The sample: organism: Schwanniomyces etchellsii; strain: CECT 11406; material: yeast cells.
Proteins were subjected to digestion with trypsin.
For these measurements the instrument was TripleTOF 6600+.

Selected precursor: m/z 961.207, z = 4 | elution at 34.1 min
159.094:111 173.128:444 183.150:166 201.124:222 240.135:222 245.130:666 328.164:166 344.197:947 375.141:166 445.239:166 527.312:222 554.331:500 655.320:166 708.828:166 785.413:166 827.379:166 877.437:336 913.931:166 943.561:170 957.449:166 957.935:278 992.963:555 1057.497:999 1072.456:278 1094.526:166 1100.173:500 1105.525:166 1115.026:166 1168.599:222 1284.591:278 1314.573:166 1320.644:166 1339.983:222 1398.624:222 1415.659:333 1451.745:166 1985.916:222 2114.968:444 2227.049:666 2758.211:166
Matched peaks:
877.44 y_7
1168.60 y_9
1451.75 y_11
913.93 y_14++
957.45 y_15++
992.96 y_16++
1057.50 y_17++
2227.05 y_18
2758.21 y_23
1100.17 y_28+++
201.12 b_2
445.24 b_4
1105.53 y_18-NH3++
173.13 a_2
245.13 internal PF
344.20 internal VPF
554.33 internal PFVPI
655.32 internal PISGWN
159.09 W immonium
Possible sequences:
#1 TVPFVPISGWNGDNMIEASTNC[Carbamidomethyl]PWYKGWEKETK (good)
PTMs: carbamidomethylation on C22
Calculated mass: 3840.7916 Da
Matched intensity: 62%
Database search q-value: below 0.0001